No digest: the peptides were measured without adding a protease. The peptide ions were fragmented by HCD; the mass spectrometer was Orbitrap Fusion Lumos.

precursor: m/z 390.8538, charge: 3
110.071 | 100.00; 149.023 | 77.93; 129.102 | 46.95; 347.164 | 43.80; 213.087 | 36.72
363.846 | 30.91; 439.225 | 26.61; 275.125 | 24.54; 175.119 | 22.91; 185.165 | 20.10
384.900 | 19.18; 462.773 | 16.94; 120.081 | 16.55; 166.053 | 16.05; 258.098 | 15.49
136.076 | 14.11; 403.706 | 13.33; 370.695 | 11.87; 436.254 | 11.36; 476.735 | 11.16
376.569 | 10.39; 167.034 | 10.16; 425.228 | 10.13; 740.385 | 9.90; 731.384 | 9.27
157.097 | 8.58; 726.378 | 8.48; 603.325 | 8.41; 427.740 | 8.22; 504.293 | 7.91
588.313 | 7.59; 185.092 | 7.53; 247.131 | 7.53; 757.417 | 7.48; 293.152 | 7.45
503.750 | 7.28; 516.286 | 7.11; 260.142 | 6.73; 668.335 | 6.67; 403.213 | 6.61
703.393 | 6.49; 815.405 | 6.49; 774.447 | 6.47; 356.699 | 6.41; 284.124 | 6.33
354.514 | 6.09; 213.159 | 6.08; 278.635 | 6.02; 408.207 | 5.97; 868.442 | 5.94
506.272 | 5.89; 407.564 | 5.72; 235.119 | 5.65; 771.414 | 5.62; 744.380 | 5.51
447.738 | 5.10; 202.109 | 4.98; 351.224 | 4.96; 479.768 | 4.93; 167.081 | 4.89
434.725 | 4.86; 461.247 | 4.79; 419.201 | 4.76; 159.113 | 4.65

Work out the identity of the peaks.
166.05: y1 | 275.13: b2 | 347.16: b5^2 | 403.71: b6^2 | 439.23: b7^2 | 247.13: a2 | 419.20: internal-FDR | 110.07: imm(H) | 120.08: imm(F)

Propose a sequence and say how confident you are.
HHFDRIAQM(ox) [high]